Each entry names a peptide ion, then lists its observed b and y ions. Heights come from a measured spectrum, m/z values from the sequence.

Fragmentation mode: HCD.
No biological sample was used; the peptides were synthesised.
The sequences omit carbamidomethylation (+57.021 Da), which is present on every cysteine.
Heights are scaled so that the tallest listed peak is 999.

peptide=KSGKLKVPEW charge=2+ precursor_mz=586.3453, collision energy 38
205.097	324	y1
216.134	99	b2
273.156	197	b3
334.140	127	y2
371.253	42	b7++
401.251	267	b4
419.779	56	b8++
431.193	999	y3
484.300	127	b9++
514.335	281	b5
522.298	28	y9++
530.261	99	y4
642.430	155	b6
658.356	42	y5
741.498	394	b7
771.440	42	y6
956.556	28	y8
967.594	42	b9
1043.588	42	y9

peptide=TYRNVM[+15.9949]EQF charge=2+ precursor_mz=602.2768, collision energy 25
166.086	320	y1
265.118	100	b2
294.145	200	y2
391.187	210	b6++
421.219	170	b3
423.187	90	y3
455.708	589	b7++
519.737	839	b8++
535.262	80	b4
634.331	549	b5
781.366	999	b6
783.334	20	y6
910.409	829	b7
939.435	180	y7
1038.467	400	b8

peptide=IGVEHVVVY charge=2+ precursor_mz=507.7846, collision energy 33
171.113	90	b2
182.081	939	y1
268.645	20	b5++
270.181	20	b3
281.150	430	y2
318.179	140	b6++
367.713	70	b7++
399.224	20	b4
536.283	390	b5
616.345	30	y5
635.351	999	b6
734.420	989	b7
745.388	20	y6
833.488	250	b8
844.456	10	y7
901.478	120	y8

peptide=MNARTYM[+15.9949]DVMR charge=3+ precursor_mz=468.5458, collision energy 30
175.119	146	y1
246.091	67	b2
306.159	67	y2
405.228	146	y3
520.255	107	y4
544.255	67	y8++
574.277	53	b5
579.773	453	y9++
636.795	999	y10++
667.290	107	y5
737.340	107	b6
931.401	27	y7

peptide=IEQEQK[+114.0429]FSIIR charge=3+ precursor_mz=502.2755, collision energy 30
175.119	220	y1
243.134	280	b2
244.663	10	y4++
288.203	240	y2
371.193	110	b3
401.287	210	y3
435.719	10	b6++
439.266	130	y6++
488.319	999	y4
500.235	100	b4
503.296	160	y7++
567.817	30	y8++
628.294	90	b5
631.846	50	y9++
635.388	939	y5
696.367	120	y10++
870.432	40	b6
877.525	170	y6
1005.584	90	y7
1134.627	60	y8

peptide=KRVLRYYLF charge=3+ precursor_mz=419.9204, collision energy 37
166.086	999	y1
279.170	30	y2
285.203	40	b2
327.232	669	b5++
384.272	20	b3
408.764	390	b6++
490.295	579	b7++
497.356	50	b4
546.837	50	b8++
816.520	40	b6
979.584	80	b7

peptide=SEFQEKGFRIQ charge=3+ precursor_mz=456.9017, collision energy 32
147.076	100	y1
217.082	380	b2
260.160	60	y2
374.727	80	y6++
416.262	120	y3
439.248	50	y7++
503.277	170	y8++
563.330	160	y4
576.812	639	y9++
620.352	999	y5
641.333	140	y10++
748.446	529	y6
877.489	779	y7
1005.548	60	y8